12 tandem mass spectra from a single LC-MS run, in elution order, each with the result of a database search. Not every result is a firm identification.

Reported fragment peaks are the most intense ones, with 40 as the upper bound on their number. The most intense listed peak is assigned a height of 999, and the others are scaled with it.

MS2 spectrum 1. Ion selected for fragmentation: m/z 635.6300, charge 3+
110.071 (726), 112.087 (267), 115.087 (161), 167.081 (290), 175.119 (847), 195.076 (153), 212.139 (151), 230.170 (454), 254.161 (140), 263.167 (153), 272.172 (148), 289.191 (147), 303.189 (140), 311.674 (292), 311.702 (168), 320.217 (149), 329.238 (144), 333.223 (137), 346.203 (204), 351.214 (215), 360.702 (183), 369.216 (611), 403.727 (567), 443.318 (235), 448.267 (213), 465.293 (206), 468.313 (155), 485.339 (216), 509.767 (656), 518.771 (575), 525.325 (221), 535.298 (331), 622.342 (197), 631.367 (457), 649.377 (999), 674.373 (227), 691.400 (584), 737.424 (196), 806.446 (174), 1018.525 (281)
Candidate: [TMT6plex]-VRHDS[Phospho]PDPS[Phospho]PPRR
Assignment confidence: very strong
Identified fragments: 175.119 is y1, 110.071 is imm H, 509.767 is b7-H3PO4++, 369.216 is b4++, 691.400 is y6-H3PO4, 403.727 is b5-H3PO4++, 230.170 is whole tag, 1018.525 is b7-H3PO4, 112.087 is imm R-NH3, 525.325 is y4, 485.339 is b2, 351.214 is internal PPR, 346.203 is y6-H3PO4++, 737.424 is b4, 360.702 is b4-NH3++, 806.446 is b5-H3PO4, 311.702 is b3++, 468.313 is b2-NH3, 263.167 is y4++, 329.238 is b1, 254.161 is internal PR, 303.189 is b3-NH3++

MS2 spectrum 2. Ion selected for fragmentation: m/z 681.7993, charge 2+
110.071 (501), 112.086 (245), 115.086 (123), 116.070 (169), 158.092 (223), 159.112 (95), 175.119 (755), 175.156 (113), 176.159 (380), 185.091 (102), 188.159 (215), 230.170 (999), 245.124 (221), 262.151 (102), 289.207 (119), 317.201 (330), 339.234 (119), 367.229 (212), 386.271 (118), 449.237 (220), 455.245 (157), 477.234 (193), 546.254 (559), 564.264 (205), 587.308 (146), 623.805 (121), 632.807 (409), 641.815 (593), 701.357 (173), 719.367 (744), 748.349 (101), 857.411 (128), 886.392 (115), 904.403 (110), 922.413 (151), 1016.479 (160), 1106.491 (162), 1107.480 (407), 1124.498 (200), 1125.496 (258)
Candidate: [TMT6plex]-SC[Carbamidomethyl]S[Phospho]PSSSVSR
Assignment confidence: very weak
Lower-ranked matches: [TMT6plex]-SC[Carbamidomethyl]SPSSS[Phospho]VSR (very weak); [TMT6plex]-SC[Carbamidomethyl]SPSS[Phospho]SVSR (very weak)
Identified fragments for the leading candidate: 230.170 is whole tag, 175.119 is y1, 719.367 is y7, 546.254 is b3-H3PO4, 632.807 is prec-H3PO4++, 317.201 is b1, 112.086 is imm R-NH3, 158.092 is y1-NH3, 245.124 is y2-NH3, 449.237 is a2, 477.234 is b2, 701.357 is y7-H2O, 289.207 is a1, 904.403 is b7-H3PO4, 262.151 is y2

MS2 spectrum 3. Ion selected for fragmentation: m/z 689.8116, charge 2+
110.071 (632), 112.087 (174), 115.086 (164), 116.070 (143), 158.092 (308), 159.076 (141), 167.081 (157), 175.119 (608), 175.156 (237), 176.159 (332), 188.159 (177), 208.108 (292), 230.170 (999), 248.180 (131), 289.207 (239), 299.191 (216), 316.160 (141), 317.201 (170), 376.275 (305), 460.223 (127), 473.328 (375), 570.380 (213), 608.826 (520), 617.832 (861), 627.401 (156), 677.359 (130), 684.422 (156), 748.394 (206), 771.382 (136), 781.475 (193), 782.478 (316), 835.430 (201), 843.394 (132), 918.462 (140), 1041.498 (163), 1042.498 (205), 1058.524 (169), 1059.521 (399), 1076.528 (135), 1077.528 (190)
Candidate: [TMT6plex]-S[Phospho]M[Oxidation]SASSGLSAR
Assignment confidence: moderate
Lower-ranked matches: [TMT6plex]-SM[Oxidation]S[Phospho]ASSGLSAR (very weak)
Identified fragments for the leading candidate: 230.170 is whole tag, 175.119 is y1, 158.092 is y1-NH3, 748.394 is y8, 835.430 is y9, 112.087 is imm R-NH3, 316.160 is y3-NH3, 918.462 is y10-CH4SO, 677.359 is y7

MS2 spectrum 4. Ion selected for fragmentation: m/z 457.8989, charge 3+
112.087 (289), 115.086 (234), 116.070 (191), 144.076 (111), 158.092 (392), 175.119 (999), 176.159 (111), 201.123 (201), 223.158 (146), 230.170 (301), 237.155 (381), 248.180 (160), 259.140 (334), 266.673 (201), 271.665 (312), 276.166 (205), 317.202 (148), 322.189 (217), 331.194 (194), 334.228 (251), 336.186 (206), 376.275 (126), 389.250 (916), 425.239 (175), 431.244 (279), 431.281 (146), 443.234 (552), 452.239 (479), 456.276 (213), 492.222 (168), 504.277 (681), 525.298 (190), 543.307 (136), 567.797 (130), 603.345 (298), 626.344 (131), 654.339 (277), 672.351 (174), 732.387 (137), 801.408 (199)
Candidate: [TMT6plex]-SRS[Phospho]EVDLTR
Assignment confidence: very strong
Identified fragments: 175.119 is y1, 389.250 is y3, 504.277 is y4, 443.234 is b6-H3PO4++, 158.092 is y1-NH3, 237.155 is b2++, 259.140 is y2-NH3, 271.665 is b3-H3PO4++, 230.170 is whole tag, 603.345 is y5, 112.087 is imm R-NH3, 456.276 is b2-NH3, 336.186 is b4-H3PO4++, 276.166 is y2, 801.408 is y7-H3PO4, 425.239 is prec-H3PO4+++, 492.222 is b6++, 317.202 is b1, 732.387 is y6

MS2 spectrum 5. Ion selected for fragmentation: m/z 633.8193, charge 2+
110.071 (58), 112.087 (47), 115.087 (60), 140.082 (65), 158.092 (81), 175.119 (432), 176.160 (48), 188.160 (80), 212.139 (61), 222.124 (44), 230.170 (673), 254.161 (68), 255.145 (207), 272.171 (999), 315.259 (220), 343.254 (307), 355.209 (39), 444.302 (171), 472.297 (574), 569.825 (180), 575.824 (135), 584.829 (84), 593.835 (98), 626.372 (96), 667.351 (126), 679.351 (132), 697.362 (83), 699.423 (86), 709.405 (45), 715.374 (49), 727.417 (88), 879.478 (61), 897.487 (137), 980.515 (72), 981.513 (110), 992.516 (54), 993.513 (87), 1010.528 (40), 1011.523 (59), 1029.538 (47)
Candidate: [TMT6plex]-IEPGTST[Phospho]PR
Assignment confidence: strong
Identified fragments: 272.171 is y2, 230.170 is whole tag, 472.297 is b2, 175.119 is y1, 343.254 is b1, 315.259 is a1, 255.145 is y2-NH3, 444.302 is a2, 897.487 is b7-H3PO4, 626.372 is b4, 727.417 is b5, 699.423 is a5, 584.829 is prec-H3PO4++, 697.362 is y7-H3PO4, 158.092 is y1-NH3, 254.161 is y2-H2O, 112.087 is imm R-NH3, 709.405 is b5-H2O, 355.209 is y3-H3PO4

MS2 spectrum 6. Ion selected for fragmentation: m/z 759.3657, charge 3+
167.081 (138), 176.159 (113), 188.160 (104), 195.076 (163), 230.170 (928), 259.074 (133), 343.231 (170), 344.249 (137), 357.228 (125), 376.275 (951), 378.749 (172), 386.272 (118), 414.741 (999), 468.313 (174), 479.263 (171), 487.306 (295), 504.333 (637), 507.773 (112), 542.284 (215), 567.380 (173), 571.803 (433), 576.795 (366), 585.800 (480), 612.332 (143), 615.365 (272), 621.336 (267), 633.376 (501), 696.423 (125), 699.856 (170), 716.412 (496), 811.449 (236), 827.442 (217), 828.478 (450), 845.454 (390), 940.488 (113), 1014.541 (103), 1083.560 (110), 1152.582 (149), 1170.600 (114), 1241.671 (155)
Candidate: [TMT6plex]-RVVEDEGS[Phospho]SVEM[Oxidation]EQK[TMT6plex]
Assignment confidence: strong
Lower-ranked matches: [TMT6plex]-RVVEDEGSS[Phospho]VEM[Oxidation]EQK[TMT6plex] (very weak)
Identified fragments for the leading candidate: 414.741 is b5++, 376.275 is y1, 230.170 is whole tag, 504.333 is y2, 633.376 is y3, 716.412 is y4-CH4SO, 585.800 is b9-H3PO4++, 828.478 is b5, 845.454 is y5-CH4SO, 487.306 is y2-NH3, 615.365 is y3-H2O, 811.449 is b5-NH3, 542.284 is b8-H3PO4++, 468.313 is b2-NH3, 567.380 is b3-NH3, 479.263 is b6++, 699.856 is b11-H3PO4++, 357.228 is b4++, 696.423 is b4-NH3, 386.272 is b1, 1170.600 is b9-H3PO4, 940.488 is b6-NH3, 507.773 is b7++, 1083.560 is b8-H3PO4, 1014.541 is b7

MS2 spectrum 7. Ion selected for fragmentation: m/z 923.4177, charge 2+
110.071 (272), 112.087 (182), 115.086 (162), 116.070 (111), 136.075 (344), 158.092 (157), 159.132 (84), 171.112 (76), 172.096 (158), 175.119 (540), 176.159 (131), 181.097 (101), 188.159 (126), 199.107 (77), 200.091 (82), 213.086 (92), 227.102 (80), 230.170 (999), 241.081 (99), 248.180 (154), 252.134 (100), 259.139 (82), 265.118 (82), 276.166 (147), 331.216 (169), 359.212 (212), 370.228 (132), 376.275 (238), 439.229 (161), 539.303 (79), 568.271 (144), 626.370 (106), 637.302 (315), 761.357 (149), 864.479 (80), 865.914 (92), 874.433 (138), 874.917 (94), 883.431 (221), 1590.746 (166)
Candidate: [TMT6plex]-EYDRLY[Phospho]EEYTR
Assignment confidence: strong
Identified fragments: 230.170 is whole tag, 175.119 is y1, 136.075 is imm Y, 637.302 is b3, 359.212 is b1, 112.087 is imm R-NH3, 331.216 is a1, 439.229 is y3, 158.092 is y1-NH3, 276.166 is y2, 568.271 is y4, 874.433 is prec-H3PO4++, 259.139 is y2-NH3

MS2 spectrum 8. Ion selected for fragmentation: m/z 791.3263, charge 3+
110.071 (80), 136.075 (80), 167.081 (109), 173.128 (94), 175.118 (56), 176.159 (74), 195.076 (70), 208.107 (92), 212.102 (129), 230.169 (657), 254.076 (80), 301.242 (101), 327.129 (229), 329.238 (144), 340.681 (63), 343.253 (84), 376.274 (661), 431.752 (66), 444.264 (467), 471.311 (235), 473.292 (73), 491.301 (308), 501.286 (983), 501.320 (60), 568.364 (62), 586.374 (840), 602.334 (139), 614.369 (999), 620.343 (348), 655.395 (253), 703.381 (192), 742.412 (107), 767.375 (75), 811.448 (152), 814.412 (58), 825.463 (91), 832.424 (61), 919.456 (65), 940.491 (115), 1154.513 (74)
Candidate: [TMT6plex]-VDGIPNDS[Phospho]S[Phospho]DSEM[Oxidation]EDK[TMT6plex]
Assignment confidence: weak
Lower-ranked matches: [TMT6plex]-VDGIPNDS[Phospho]SDS[Phospho]EM[Oxidation]EDK[TMT6plex] (very weak); [TMT6plex]-VDGIPNDSS[Phospho]DS[Phospho]EM[Oxidation]EDK[TMT6plex] (very weak)
Identified fragments for the leading candidate: 614.369 is b4, 501.286 is b3, 586.374 is a4, 376.274 is y1, 230.169 is whole tag, 444.264 is b2, 620.343 is y3, 491.301 is y2, 327.129 is internal PND, 703.381 is y4-CH4SO, 329.238 is b1, 602.334 is y3-H2O, 212.102 is internal PN, 940.491 is b7, 301.242 is a1, 825.463 is b6, 767.375 is y4, 473.292 is a3, 919.456 is y6-CH4SO, 832.424 is y5-CH4SO

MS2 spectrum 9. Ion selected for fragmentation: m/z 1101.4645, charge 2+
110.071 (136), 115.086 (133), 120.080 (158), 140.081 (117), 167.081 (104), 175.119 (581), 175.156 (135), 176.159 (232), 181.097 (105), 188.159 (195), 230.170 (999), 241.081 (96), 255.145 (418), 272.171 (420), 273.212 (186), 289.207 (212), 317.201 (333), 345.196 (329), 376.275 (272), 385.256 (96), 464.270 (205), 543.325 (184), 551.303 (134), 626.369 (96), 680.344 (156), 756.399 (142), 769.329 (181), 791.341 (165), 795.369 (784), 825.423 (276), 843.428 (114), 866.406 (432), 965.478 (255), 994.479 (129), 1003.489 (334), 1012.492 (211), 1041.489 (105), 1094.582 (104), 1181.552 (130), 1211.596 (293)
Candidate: [TMT6plex]-SFSEDAVT[Phospho]DSSGS[Phospho]GTLPR
Assignment confidence: weak
Lower-ranked matches: [TMT6plex]-SFSEDAVTDS[Phospho]SGS[Phospho]GTLPR (very weak); [TMT6plex]-SFSEDAVT[Phospho]DSS[Phospho]GSGTLPR (very weak); [TMT6plex]-SFSEDAVTDS[Phospho]S[Phospho]GSGTLPR (very weak)
Identified fragments for the leading candidate: 230.170 is whole tag, 795.369 is b5, 175.119 is y1, 866.406 is b6, 272.171 is y2, 255.145 is y2-NH3, 317.201 is b1, 965.478 is b7, 289.207 is a1, 464.270 is b2, 543.325 is y5, 120.080 is imm F, 680.344 is b4, 756.399 is y8-H3PO4, 551.303 is b3, 843.428 is y9-H3PO4, 385.256 is y3

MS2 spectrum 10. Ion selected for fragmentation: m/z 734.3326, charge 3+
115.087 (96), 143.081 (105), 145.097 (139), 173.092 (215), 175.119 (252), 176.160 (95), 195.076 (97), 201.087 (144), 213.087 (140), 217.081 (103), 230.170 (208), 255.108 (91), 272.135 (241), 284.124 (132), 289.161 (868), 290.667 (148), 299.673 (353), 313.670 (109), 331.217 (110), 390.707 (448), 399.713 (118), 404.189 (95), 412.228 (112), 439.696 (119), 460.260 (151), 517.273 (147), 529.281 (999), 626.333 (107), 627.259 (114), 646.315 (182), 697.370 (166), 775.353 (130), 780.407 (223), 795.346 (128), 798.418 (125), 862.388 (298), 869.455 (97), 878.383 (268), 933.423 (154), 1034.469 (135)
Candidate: [TMT6plex]-TES[Phospho]PATAAETASEELDNR
Assignment confidence: very strong
Identified fragments: 529.281 is b3-H3PO4, 289.161 is y2, 862.388 is y7, 878.383 is b6-H2O, 175.119 is y1, 272.135 is y2-NH3, 173.092 is internal AT, 230.170 is whole tag, 646.315 is y5, 697.370 is b5-H3PO4, 933.423 is y8, 460.260 is b2, 517.273 is y4, 201.087 is internal AE, 145.097 is internal AT-CO, 1034.469 is y9, 775.353 is y6, 795.346 is b5, 798.418 is b6-H3PO4, 627.259 is b3, 331.217 is b1, 626.333 is b4-H3PO4, 143.081 is internal AA, 217.081 is internal SE, 869.455 is b7-H3PO4, 115.087 is internal AA-CO, 404.189 is y3

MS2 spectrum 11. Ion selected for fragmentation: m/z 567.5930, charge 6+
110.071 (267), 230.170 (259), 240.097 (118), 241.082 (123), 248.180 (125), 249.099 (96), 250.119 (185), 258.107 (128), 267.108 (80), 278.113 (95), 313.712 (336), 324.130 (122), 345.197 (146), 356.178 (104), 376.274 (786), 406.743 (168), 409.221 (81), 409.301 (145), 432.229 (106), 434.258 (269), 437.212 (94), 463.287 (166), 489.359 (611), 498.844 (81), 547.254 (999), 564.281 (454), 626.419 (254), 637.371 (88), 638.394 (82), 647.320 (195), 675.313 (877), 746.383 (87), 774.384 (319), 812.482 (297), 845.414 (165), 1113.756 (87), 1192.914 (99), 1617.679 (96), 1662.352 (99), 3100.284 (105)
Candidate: [TMT6plex]-DSDQVAQS[Phospho]DGEES[Phospho]PAAEEQLLGEHIK[TMT6plex]
Assignment confidence: strong
Identified fragments: 547.254 is b3, 675.313 is b4, 376.274 is y1, 489.359 is y2, 313.712 is y3++, 774.384 is b5, 812.482 is y5, 110.071 is imm H, 230.170 is whole tag, 626.419 is y3, 647.320 is a4, 406.743 is y5++, 463.287 is y6++, 845.414 is b6, 345.197 is b1, 258.107 is internal EQ, 324.130 is internal GEH, 240.097 is internal EQ-H2O, 432.229 is b2, 249.099 is internal EH-H2O, 437.212 is internal LGEH, 746.383 is a5, 267.108 is internal EH

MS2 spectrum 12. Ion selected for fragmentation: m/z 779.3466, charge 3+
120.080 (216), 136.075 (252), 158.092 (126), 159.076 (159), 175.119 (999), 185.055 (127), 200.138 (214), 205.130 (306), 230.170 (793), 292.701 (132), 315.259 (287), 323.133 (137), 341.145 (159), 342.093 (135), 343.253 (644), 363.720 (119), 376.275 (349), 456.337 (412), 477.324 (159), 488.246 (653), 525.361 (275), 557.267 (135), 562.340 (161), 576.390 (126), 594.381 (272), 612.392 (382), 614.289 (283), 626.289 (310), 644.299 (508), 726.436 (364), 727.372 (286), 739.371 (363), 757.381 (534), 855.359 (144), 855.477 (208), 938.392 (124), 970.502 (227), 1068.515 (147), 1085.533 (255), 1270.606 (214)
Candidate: [TMT6plex]-LLS[Phospho]SNEDDANILSS[Phospho]PTDR
Assignment confidence: moderate
Lower-ranked matches: [TMT6plex]-LLSS[Phospho]NEDDANILSS[Phospho]PTDR (very weak)
Identified fragments for the leading candidate: 175.119 is y1, 230.170 is whole tag, 488.246 is y4, 343.253 is b1, 757.381 is y7-H3PO4, 644.299 is y6-H3PO4, 456.337 is b2, 612.392 is b4-H3PO4, 726.436 is b5-H3PO4, 315.259 is a1, 525.361 is b3-H3PO4, 1085.533 is b8-H3PO4, 970.502 is b7-H3PO4, 1270.606 is b10-H3PO4, 855.477 is b6-H3PO4, 855.359 is y7, 557.267 is y5-H3PO4, 158.092 is y1-NH3

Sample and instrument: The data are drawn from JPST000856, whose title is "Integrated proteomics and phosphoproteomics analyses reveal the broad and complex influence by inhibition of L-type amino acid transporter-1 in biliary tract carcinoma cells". The sample was prepared from Homo sapiens. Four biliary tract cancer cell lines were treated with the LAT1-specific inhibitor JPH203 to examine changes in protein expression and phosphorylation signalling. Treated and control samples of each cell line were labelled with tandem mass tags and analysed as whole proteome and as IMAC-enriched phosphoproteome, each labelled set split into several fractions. Sample conditions: strain: KKU-100; material: biliary tract cancer cells; extract: IMAC phosphopeptide enrichment. Digestion protease: trypsin. Spectrometer: Q Exactive.